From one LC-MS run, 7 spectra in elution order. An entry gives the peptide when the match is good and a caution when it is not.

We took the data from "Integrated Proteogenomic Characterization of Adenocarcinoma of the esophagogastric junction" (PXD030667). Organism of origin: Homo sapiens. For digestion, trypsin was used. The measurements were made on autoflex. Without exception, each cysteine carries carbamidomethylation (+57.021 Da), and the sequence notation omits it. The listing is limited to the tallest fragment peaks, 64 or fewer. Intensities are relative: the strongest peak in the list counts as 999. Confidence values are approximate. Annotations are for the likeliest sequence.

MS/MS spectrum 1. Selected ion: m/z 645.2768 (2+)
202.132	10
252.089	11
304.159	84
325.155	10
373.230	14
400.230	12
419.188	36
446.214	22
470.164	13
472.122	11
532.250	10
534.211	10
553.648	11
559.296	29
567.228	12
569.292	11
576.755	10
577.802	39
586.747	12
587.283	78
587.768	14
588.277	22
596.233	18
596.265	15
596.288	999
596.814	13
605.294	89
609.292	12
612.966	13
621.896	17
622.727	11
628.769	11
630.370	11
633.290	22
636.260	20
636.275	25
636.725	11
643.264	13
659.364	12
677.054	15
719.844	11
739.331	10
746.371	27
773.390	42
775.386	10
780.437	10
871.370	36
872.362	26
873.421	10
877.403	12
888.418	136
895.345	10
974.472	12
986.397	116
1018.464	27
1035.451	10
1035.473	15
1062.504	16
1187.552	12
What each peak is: {"y2": 304.159, "y3": 419.188, "y4": 534.211, "y5": 633.290, "y6": 746.371, "y9++": 567.228, "b7": 871.370, "b8": 986.397, "y7-H2O": 895.345, "y9-H3PO4": 1035.473, "b4-H3PO4": 446.214, "b5-H3PO4": 559.296, "b6-NH3": 739.331, "b7-H3PO4": 773.390, "b8-H3PO4": 888.418, "prec-H3PO4++": 596.288, "prec-H2O++": 636.275}
Candidate sequences:
  RYGS(ph)IVDDER (confidence 99%)
Modifications: phosphorylation on S4
Chemical formula: C50H81N16O22P
Theoretical neutral mass: 1288.5449 Da
Intensity explained: 69%
Organism: Homo sapiens
Termini: one end was not made by the enzyme

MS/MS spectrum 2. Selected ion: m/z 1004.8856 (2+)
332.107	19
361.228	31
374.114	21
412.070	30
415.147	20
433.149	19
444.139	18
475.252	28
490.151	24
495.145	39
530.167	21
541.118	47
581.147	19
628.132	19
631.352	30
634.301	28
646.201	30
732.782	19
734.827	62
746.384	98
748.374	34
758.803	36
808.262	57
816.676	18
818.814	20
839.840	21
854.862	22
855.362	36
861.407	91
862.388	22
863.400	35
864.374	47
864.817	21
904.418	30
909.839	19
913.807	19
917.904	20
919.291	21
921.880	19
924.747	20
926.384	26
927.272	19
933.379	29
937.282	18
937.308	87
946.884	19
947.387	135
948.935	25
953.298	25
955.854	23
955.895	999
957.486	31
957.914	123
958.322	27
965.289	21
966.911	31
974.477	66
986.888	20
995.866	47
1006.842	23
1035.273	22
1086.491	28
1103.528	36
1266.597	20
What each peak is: {"y4": 475.252, "y5": 631.352, "y6": 746.384, "y7": 861.407, "y8": 974.477, "y9": 1103.528, "y10": 1266.597, "y12++": 734.827, "b3": 412.070, "b4": 541.118, "b8": 1035.273, "y9-NH3": 1086.491, "y14-H2O++": 854.862, "y14-NH3++": 855.362, "b5-H3PO4": 530.167, "b7-H3PO4": 808.262, "b8-H3PO4": 937.308, "prec-H3PO4++": 955.895, "prec-H2O++": 995.866, "int ESD": 332.107}
Candidate sequences:
  S(ph)DEESDYEIDDRDVNK (confidence 80%)
  SDEES(ph)DYEIDDRDVNK (confidence 20%)
The site of the modification is ambiguous.
Organism: Homo sapiens

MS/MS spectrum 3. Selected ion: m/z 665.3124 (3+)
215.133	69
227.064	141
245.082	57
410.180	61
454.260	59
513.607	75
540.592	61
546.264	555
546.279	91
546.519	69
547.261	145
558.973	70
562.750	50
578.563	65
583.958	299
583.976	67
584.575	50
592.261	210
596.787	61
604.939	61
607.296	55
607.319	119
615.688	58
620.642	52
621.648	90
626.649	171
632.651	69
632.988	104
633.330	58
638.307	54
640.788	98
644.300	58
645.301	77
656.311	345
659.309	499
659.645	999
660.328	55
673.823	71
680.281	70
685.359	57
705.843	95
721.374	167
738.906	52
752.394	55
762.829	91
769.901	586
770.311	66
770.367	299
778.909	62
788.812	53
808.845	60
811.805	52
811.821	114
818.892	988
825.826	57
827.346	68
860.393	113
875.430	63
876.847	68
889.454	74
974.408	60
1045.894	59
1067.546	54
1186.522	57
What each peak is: {"y10++": 592.261, "y11++": 656.311, "y12++": 705.843, "y13++": 770.367, "y14++": 818.892, "y14+++": 546.264, "y15++": 875.430, "y15+++": 583.958, "y6-NH3": 645.301, "y8-H3PO4": 860.393, "y11-H3PO4++": 607.319, "y13-H3PO4++": 721.374, "y14-H3PO4++": 769.901, "b2-H2O": 227.064, "b10-NH3": 1186.522, "prec-H3PO4+++": 632.651, "prec-H2O+++": 659.309, "prec-NH3+++": 659.645, "int PEVK": 454.260, "prec-H3PO4+++ iso1": 632.988}
Candidate sequences:
  EDLPEVKPKS(ph)EEEGSLK (confidence 55%)
  EDLPEVKPKSEEEGS(ph)LK (confidence 30%)
The site of the modification is ambiguous.
Organism: Homo sapiens

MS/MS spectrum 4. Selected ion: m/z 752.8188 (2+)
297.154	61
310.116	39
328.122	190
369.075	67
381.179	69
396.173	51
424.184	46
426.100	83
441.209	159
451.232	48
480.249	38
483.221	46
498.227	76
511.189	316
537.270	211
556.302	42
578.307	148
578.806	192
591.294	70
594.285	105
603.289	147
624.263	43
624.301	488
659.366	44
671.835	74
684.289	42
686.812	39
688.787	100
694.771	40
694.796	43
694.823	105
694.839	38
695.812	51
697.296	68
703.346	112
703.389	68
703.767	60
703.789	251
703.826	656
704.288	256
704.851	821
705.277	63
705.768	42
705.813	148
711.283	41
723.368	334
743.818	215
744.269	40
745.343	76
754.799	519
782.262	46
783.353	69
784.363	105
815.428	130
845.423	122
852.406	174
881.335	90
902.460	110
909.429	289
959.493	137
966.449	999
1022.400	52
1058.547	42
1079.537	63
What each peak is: {"y3": 381.179, "y4": 480.249, "y5": 537.270, "y6": 624.301, "y7": 723.368, "y8": 852.406, "y9": 909.429, "y10": 966.449, "y11": 1079.537, "b3": 369.075, "b4": 426.100, "b8": 782.262, "b9": 881.335, "y7-CH4SO": 659.366, "y10-CH4SO": 902.460, "y13-H3PO4++": 603.289, "b4-H3PO4": 328.122, "b5-H3PO4": 441.209, "b6-H3PO4": 498.227, "b8-H3PO4": 684.289, "b9-H3PO4": 783.353, "prec-H3PO4++": 703.826, "prec-H2O++": 743.818}
Candidate sequences:
  SNS(ph)GLGGEVSGVM(ox)SK (confidence 70%)
  S(ph)NSGLGGEVSGVM(ox)SK (confidence 30%)
The site of the modification is ambiguous.
Organism: Homo sapiens

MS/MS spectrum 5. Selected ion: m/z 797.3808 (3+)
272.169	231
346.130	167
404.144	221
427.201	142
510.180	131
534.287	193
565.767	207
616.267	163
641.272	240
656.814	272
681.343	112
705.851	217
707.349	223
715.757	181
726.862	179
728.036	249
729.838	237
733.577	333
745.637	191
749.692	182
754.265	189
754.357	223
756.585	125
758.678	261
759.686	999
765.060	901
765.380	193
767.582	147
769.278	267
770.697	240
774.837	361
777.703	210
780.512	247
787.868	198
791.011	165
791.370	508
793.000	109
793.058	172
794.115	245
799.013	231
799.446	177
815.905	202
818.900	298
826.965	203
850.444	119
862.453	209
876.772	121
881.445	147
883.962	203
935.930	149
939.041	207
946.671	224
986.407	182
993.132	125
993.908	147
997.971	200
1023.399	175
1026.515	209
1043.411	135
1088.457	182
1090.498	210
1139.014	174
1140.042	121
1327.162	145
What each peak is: {"y7": 791.370, "y12++": 705.851, "y14++": 818.900, "y19++": 1090.498, "y20++": 1139.014, "y20+++": 759.686, "b6": 641.272, "b7": 754.357, "y16-H3PO4++": 883.962, "b15-H3PO4++": 815.905}
Candidate sequences:
  LPGEEDLPEVKPKS(ph)EEEGSLK (confidence 65%)
  LPGEEDLPEVKPKSEEEGS(ph)LK (confidence 10%)
The site of the modification is ambiguous.

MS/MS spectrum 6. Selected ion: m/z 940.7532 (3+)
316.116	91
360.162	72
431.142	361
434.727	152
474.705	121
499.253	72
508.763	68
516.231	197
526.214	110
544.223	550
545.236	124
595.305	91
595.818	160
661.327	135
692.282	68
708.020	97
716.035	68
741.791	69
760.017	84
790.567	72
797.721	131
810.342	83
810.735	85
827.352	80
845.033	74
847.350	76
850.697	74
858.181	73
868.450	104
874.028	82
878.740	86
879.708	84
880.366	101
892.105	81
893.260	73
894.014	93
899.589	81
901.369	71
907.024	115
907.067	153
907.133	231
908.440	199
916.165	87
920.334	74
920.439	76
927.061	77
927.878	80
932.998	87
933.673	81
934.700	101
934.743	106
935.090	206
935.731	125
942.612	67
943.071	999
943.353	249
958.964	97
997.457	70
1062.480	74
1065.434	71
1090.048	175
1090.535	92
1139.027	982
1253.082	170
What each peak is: {"y17++": 997.457, "y20++": 1139.027, "y22++": 1253.082, "y23+++": 878.740, "b3": 316.116, "b4": 431.142, "b5": 544.223, "b8": 827.352, "y20-H3PO4++": 1090.048, "b5-H2O": 526.214, "a5": 516.231, "prec-H2O+++": 934.743, "prec-NH3+++": 935.090}
Candidate sequences:
  GEEDLPGEEDLPEVKPKS(ph)EEEGSLK (confidence 35%)
  GEEDLPGEEDLPEVKPKSEEEGS(ph)LK (confidence 25%)
The site of the modification is ambiguous.

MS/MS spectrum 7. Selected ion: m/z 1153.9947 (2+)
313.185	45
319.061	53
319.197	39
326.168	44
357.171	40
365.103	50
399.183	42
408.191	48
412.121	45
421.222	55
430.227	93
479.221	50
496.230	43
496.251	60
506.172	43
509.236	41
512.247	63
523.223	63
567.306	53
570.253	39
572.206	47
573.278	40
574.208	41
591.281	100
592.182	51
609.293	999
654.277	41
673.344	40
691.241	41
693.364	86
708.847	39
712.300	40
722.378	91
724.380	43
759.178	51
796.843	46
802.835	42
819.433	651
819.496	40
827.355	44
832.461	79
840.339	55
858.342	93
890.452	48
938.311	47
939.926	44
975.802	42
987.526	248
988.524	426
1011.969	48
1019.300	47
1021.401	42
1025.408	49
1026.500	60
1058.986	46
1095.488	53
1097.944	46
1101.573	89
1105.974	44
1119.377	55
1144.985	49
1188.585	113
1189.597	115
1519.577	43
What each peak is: {"y4": 512.247, "y5": 609.293, "y6": 722.378, "y7": 819.433, "y8": 890.452, "y9": 987.526, "y10": 1101.573, "y11": 1188.585, "b4": 430.227, "b9": 1119.377, "y5-H2O": 591.281, "b8-H3PO4": 858.342, "b8-H2O": 938.311, "b9-H3PO4": 1021.401, "prec-H2O++": 1144.985, "int PLD": 326.168, "y11 iso1": 1189.597}
Candidate sequences:
  STLQDS(ph)DEYSNPAPLPLDQH (confidence 80%)
  S(ph)TLQDSDEYSNPAPLPLDQH (confidence 10%)
The site of the modification is ambiguous.
Organism: Homo sapiens